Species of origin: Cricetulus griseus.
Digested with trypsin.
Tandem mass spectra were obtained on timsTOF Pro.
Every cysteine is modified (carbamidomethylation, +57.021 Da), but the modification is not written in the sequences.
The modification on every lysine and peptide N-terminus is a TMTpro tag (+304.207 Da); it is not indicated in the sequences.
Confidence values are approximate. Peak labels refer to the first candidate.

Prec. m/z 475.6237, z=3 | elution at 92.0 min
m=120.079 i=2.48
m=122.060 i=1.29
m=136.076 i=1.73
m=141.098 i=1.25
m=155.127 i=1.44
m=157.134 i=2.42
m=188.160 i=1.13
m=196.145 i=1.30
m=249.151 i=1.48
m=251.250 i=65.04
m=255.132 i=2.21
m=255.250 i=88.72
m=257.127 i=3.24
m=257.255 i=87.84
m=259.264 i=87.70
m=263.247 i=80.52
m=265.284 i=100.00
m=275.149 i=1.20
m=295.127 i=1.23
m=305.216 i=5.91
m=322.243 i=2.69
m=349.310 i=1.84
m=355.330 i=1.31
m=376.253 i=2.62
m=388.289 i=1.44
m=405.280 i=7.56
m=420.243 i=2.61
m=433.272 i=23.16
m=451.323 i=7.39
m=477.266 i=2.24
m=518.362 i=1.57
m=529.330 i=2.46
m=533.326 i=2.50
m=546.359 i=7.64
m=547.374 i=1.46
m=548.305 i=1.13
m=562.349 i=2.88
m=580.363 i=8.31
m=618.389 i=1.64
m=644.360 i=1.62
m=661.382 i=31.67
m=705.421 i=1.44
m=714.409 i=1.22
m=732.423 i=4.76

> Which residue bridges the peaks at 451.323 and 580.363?
The distance between the peaks is 129.040, which fits the residue mass of glutamate (E), 129.043.

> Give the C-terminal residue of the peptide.
Lysine (K)

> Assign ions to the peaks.
451.323 → y1
580.363 → y2
433.272 → b1
546.359 → b2
661.382 → b3
732.423 → b4
562.349 → y2-H2O
529.330 → b2-NH3
644.360 → b3-NH3
714.409 → b4-H2O
405.280 → a1
518.362 → a2
305.216 → cleaved tag

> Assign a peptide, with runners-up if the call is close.
  QLDALEK: 0.95

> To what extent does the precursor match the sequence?
That is an error of -2.7 ppm, since the calculated m/z is 475.6250.

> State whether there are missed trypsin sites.
Zero.

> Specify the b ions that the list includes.
b1, b2, b3 and b4.